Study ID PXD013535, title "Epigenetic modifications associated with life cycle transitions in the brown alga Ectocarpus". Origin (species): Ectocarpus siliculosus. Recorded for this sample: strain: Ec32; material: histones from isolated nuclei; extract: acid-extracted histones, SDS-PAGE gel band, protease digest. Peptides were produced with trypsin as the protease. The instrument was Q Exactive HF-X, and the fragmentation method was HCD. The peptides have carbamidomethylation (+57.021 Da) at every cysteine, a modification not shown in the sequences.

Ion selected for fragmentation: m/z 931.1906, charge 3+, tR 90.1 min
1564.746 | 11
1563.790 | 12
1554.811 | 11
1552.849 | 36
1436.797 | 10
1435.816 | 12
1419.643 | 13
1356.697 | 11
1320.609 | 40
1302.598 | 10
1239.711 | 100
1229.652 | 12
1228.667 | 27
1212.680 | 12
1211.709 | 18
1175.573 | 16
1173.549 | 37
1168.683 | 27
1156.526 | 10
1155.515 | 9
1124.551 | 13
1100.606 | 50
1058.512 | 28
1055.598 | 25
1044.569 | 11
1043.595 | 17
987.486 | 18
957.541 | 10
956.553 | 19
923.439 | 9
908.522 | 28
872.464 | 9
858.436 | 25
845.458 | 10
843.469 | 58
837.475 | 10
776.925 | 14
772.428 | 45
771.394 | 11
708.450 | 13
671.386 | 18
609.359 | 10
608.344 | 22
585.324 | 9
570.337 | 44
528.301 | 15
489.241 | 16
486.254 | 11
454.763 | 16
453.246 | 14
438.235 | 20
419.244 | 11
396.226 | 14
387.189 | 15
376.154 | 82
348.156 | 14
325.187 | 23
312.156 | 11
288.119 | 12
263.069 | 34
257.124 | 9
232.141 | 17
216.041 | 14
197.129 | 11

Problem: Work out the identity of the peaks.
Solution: 197.129 (PV internal), 232.141 (y2), 257.124 (QQ internal), 325.187 (PVQ internal), 348.156 (EAF internal), 396.226 (APVQ internal), 419.244 (b7²⁺), 453.246 (PVQQ internal), 454.763 (b8²⁺), 528.301 (b9²⁺), 570.337 (y6), 671.386 (y7), 708.450 (b6), 772.428 (y8), 776.925 (y16²⁺), 837.475 (b7), 843.469 (y9), 908.522 (b8), 956.553 (y10), 1043.595 (y11), 1055.598 (b9), 1100.606 (y12), 1168.683 (b10), 1211.709 (a11), 1228.667 (y13), 1239.711 (b11), 1435.816 (b13), 1552.849 (y16)

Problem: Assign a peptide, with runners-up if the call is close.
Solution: REPLLVEAFLAPVQQGSLATTPAAVGR
Estimated confidence: very strong

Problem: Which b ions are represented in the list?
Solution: b6, b7, b8, b9, b10, b11 and b13.

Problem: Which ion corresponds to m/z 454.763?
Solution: m/z 454.763 is b8²⁺: the first 8 residues (REPLLVEA), charge 2+.

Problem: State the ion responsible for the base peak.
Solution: The peak at m/z 1239.711 is b11: the first 11 residues (REPLLVEAFLA), charge 1+.